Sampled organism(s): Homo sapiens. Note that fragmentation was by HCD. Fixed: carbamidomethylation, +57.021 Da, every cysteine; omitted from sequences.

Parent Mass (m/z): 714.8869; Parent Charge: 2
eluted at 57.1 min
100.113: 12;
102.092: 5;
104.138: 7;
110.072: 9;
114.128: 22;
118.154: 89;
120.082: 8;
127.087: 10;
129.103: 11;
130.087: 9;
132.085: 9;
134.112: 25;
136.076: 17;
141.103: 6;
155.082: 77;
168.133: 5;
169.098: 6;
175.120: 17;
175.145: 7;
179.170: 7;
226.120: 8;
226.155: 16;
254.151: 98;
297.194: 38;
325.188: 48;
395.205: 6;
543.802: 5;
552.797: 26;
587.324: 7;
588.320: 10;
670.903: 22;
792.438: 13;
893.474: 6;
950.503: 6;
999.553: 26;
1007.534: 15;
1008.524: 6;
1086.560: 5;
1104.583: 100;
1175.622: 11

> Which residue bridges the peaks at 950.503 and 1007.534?
Observed difference: 57.031. Matching residue: glycine (G). Residue mass: 57.021.

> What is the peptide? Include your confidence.
PGVAPGGTGGGLLYGR
Est. probability: 0.99
Other possibilities: nothing close

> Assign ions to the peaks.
{"1104.583": "y12", "254.151": "b3", "155.082": "b2", "325.188": "b4", "297.194": "a4", "552.797": "y12++", "136.076": "imm. Y", "175.120": "y1", "226.155": "a3", "1007.534": "y11", "792.438": "y8", "1175.622": "y13", "127.087": "a2", "588.320": "y13++", "226.120": "int(APG)", "141.103": "int(AP-CO)", "950.503": "y10", "395.205": "y3", "169.098": "int(AP)"}

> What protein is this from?
Krueppel-like factor 4 (KLF4, O43474), residues 160 to 175.

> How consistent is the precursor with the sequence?
By calculation the m/z is 714.8833, which means an error of +5.0 ppm.

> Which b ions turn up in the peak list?
b2, b3 and b4.

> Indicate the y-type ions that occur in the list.
y1, y3, y8, y10, y11, y12 and y13.